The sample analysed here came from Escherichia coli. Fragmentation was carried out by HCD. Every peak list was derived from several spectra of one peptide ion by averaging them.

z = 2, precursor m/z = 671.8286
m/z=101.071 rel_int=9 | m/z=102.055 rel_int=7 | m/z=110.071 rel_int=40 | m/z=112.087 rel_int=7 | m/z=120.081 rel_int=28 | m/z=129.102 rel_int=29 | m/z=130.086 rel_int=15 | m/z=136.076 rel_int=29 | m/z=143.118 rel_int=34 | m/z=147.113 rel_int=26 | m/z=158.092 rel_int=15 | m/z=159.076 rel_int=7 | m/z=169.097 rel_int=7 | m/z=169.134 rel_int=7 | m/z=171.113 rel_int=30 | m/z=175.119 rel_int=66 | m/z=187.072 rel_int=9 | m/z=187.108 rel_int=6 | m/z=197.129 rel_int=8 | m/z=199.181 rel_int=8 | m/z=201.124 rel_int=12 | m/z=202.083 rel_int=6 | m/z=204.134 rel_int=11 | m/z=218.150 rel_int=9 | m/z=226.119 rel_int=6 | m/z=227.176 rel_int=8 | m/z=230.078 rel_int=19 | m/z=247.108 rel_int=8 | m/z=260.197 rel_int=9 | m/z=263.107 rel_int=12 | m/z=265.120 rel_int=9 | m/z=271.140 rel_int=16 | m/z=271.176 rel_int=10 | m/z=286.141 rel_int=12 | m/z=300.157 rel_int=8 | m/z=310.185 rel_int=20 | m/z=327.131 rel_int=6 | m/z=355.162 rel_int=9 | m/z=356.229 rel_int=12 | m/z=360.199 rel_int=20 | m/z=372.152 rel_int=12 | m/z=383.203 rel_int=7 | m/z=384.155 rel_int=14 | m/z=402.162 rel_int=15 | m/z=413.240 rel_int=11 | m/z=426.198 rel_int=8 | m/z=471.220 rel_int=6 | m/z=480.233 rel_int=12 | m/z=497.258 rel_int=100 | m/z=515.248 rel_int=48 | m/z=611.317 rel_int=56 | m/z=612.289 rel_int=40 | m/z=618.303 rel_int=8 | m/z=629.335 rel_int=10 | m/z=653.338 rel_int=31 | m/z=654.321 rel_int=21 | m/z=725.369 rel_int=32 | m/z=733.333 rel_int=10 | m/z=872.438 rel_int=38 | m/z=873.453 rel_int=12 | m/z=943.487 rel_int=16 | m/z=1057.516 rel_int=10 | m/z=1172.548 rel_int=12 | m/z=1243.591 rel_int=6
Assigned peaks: 497.26 [y4], 175.12 [y1], 110.07 [Imm-H], 612.29 [y5], 872.44 [y7], 143.12 [a2], 725.37 [y6], 171.11 [b2], 120.08 [Imm-F], 360.20 [y3], 230.08 [DN internal], 158.09 [y1-NH3], 286.14 [b3], 1172.55 [y10], 873.45 [y7 isotope], 372.15 [ADNA internal], 480.23 [y4-NH3], 1057.52 [y9], 101.07 [Imm-Q], 187.07 [AD internal], 112.09 [Imm-R-NH3], 159.08 [AD-CO internal], 202.08 [DN-CO internal], 471.22 [b5], 1243.59 [y11]
Suggested sequence: VADNAFLDHGQR, very strong
Modifications: none | Molecular formula: C57H87N19O19 | Theoretical neutral mass: 1341.6426 Da | Explained intensity: 51% | Backbone bonds with an ion: 9 of 11 | From protein: Peptidyl-prolyl cis-trans isomerase A (ppiA, P0AFL3) | Position in protein: 131-142 | Order not shown by the fragments: N4-A5, G10-Q11